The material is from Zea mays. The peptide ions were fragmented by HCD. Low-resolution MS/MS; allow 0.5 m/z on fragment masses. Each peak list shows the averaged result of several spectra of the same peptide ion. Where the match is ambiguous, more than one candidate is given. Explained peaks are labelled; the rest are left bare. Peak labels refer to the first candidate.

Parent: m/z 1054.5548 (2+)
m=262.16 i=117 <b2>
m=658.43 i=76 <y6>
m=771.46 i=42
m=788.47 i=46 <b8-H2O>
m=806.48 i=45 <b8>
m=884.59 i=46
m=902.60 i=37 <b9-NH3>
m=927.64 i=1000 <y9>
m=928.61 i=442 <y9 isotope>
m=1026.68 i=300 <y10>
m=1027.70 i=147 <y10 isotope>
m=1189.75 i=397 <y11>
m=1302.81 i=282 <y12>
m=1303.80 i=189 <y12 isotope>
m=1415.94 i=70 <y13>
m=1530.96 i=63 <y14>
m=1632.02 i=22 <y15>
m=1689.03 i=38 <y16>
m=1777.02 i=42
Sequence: NFASGTDILYVPATTPLATR
Estimated probability: 99%
Mods: none
Monoisotopic mass: 2107.0950 Da
Residues the ladder does not order: N1-F2, A3-S4, P12-T14, T15-R20